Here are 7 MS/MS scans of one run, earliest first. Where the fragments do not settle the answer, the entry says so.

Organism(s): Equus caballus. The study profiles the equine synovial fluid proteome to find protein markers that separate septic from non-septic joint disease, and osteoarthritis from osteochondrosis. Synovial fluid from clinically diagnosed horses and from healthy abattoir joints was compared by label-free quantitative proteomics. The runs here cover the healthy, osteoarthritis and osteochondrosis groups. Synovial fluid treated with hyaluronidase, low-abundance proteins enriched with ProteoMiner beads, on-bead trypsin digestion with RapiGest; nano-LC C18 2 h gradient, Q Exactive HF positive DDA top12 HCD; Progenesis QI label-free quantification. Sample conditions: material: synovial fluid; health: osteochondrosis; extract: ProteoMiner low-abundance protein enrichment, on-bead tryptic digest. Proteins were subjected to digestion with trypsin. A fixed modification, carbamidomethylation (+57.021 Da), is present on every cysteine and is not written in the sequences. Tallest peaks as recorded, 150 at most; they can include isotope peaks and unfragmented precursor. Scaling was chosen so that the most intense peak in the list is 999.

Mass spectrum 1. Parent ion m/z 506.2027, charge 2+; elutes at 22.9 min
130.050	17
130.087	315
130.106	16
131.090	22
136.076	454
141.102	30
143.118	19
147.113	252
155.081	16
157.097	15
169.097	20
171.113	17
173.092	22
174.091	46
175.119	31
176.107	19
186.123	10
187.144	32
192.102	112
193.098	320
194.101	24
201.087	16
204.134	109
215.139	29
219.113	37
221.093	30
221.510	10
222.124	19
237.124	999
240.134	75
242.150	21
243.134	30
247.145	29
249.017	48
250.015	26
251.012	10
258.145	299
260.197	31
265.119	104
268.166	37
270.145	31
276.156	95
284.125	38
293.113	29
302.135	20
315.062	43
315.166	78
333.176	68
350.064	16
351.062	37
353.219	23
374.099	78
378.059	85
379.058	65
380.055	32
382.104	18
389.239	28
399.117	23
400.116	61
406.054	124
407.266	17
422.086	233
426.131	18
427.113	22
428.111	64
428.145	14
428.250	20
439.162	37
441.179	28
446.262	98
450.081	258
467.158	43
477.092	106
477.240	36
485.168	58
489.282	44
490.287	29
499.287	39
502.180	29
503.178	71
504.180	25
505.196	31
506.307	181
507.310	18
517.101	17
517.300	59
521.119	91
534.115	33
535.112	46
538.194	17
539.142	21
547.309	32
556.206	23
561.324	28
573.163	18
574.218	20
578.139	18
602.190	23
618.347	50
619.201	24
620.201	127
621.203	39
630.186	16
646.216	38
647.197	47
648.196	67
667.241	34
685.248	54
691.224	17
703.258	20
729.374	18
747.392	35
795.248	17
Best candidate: no peptide assigned

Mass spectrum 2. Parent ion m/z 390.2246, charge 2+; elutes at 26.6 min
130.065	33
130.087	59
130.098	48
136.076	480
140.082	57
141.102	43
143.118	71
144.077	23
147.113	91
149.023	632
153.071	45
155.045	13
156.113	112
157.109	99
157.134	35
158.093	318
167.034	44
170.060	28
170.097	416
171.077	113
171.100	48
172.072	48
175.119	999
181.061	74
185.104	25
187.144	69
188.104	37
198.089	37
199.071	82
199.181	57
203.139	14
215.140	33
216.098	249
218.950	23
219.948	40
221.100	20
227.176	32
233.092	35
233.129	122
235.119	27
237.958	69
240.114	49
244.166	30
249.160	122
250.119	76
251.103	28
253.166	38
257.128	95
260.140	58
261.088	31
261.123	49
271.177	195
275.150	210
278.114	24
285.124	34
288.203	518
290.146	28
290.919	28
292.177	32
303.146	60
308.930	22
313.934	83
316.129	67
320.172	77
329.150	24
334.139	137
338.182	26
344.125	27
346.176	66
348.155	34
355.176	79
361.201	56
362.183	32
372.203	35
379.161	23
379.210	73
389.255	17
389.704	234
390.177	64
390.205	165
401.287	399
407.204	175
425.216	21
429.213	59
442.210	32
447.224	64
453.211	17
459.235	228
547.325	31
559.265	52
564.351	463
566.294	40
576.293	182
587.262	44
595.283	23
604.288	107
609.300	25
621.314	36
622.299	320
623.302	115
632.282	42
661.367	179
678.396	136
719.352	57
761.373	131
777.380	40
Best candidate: no confident match

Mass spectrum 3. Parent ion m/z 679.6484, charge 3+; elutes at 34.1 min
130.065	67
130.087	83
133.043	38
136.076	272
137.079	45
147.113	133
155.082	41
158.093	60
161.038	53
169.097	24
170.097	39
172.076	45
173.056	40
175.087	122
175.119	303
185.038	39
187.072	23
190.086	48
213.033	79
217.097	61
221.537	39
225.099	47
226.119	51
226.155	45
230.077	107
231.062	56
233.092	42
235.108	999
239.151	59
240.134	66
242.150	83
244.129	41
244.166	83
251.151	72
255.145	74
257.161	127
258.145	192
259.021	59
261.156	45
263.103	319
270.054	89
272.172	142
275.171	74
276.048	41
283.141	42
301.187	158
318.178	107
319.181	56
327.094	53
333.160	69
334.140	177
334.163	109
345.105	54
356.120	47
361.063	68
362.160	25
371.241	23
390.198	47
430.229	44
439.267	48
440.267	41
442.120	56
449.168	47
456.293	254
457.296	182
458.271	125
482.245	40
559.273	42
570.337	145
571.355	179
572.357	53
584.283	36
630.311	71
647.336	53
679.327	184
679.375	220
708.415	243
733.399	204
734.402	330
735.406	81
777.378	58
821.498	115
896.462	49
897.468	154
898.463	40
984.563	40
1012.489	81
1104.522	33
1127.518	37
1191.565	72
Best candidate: DFADFIHSSNQQKEDQK [confident, 99%]
Modified residues: none | Chemical formula: C87H129N25O32 | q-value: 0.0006
Fragment assignments:
147.113	y1
275.171	y2
390.198	y3
647.336	y5
1104.522	y9
1191.565	y10
263.103	b2
334.140	b3
449.168	b4
130.087	y1-NH3
257.161	y2-H2O
258.145	y2-NH3
630.311	y5-NH3
235.108	a2

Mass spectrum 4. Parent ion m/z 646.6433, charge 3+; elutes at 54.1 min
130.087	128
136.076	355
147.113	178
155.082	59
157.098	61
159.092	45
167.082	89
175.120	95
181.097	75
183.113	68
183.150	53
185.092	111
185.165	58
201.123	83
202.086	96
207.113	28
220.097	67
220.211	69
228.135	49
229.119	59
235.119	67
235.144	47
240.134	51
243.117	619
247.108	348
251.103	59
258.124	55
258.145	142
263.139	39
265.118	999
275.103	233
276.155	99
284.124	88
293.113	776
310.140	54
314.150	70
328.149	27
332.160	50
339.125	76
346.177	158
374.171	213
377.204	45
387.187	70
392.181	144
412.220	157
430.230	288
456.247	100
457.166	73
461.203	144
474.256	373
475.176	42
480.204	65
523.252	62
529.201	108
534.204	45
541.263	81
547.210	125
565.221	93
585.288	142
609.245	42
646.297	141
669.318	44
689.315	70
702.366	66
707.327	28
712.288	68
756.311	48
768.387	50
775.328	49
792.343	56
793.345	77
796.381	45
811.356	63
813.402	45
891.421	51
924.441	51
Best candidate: unknown

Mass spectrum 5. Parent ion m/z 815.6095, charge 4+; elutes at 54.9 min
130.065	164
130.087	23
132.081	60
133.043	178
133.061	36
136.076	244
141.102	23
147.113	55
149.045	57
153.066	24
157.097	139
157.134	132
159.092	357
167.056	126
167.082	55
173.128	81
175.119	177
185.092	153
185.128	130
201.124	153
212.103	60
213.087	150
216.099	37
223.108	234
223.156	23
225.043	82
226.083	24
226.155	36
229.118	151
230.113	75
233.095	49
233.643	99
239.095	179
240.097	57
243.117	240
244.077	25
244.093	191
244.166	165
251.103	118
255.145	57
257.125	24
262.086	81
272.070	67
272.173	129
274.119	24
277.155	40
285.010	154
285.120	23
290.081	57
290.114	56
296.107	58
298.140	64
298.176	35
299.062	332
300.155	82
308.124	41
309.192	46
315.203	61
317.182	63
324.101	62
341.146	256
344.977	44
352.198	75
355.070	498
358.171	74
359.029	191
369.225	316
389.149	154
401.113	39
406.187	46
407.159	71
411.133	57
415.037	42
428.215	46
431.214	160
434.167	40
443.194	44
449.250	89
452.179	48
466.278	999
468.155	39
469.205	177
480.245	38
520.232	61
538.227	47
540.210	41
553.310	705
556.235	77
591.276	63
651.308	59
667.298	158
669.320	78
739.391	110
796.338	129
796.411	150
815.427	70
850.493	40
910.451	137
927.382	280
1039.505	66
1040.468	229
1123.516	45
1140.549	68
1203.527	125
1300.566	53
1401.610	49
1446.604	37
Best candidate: VECYSGYSLPDQQSLMTCTENGWSPPPR [confident, 99%]
Modified residues: only the fixed ones | Chemical formula: C139H207N37O48S3 | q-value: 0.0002
Fragment assignments:
175.119	y1
272.173	y2
369.225	y3
466.278	y4
233.643	y4++
553.310	y5
277.155	y5++
739.391	y6
796.411	y7
910.451	y8
1039.505	y9
1140.549	y10
1300.566	y11
1401.610	y12
229.118	b2
389.149	b3
255.145	y2-NH3
352.198	y3-NH3
449.250	y4-NH3
1123.516	y10-NH3
201.124	a2
290.114	int YSG-H2O
298.176	int SLP
308.124	int YSG
341.146	int PDQ
411.133	int CYS
468.155	int CYSG
469.205	int PDQQ
556.235	int PDQQS
669.320	int PDQQSL
133.043	immonium C(cam)
136.076	immonium Y
159.092	immonium W
Another precursor seems to contribute: ALDQYLMEFNACR, charge 2, m/z 815.87; its peaks: b2 185.128, b3 300.155, y3 406.187, b4 428.215, y4 520.232, b5 591.276, y5 667.298, y6 796.338, y7 927.382, y8 1040.468, y9 1203.527

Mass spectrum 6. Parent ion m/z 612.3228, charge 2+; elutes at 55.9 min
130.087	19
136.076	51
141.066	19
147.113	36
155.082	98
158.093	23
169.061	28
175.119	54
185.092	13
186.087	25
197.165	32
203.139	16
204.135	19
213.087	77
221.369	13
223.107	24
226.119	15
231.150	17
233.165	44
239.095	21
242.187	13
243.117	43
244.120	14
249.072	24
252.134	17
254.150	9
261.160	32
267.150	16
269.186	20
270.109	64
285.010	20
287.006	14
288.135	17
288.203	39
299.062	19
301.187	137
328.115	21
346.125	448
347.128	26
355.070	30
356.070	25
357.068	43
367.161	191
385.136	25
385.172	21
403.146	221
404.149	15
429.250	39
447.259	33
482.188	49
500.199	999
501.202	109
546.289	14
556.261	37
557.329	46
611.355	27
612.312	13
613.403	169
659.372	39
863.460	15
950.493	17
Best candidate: no confident match

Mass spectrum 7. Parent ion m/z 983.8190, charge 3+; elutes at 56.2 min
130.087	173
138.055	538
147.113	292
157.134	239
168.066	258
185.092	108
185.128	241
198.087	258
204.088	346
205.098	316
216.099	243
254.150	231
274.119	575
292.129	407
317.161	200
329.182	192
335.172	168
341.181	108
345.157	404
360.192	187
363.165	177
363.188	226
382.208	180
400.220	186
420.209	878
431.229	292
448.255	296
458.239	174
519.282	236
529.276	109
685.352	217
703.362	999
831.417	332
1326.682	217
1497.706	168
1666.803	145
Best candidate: no confident match